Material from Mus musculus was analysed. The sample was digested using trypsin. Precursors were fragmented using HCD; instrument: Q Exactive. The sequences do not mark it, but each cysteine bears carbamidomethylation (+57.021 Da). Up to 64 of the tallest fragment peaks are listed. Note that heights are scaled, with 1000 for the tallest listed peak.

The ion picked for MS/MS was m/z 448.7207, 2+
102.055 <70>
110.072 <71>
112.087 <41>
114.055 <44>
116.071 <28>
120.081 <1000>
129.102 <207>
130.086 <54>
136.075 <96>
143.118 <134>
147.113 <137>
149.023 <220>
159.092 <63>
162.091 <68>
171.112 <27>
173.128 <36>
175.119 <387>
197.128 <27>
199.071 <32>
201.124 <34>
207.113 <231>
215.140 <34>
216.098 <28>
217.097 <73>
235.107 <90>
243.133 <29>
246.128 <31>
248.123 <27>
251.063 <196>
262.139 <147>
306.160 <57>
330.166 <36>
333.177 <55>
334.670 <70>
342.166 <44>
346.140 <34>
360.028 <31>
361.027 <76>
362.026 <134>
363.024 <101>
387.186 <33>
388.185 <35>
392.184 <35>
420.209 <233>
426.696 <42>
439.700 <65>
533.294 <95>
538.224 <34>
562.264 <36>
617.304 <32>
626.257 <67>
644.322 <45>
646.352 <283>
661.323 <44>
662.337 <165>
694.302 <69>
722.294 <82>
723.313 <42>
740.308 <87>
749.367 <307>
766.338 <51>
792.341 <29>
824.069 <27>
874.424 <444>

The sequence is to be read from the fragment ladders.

A neutral mass of 895.427 Da follows from the precursor at m/z 448.7207 with charge 2+.

The y series goes from the C-terminus, and its starting value is water plus a proton (19.018):
y1 147.113: +128.095 = K
y2 262.139: +115.026 = D
y3 333.177: +71.038 = A
y4 420.209: +87.032 = S
y5 533.294: +113.085 = L/I
y6 662.337: +129.043 = E
y7 749.367: +87.030 = S
Delta mass, final y ion to intact peptide (MH+): 147.07 = F

For the matched peptide, FSEISADK, the calculated mass is 895.429 Da. The ladders do not distinguish L from I.

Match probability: 0.99
Identified fragments: imm E 102.06, imm F 120.08, y1-18 129.10, y1-17 130.09, y1 147.11, IS-28 internal 173.13, IS internal 201.12, a2 207.11, EI-28 internal 215.14, b2-18 217.10, b2 235.11, EI internal 243.13, y2 262.14, SEI internal 330.17, y3 333.18, b3-18 346.14, ISAD internal 387.19, y4 420.21, y5 533.29, y6-18 644.32, y6 662.34, y7 749.37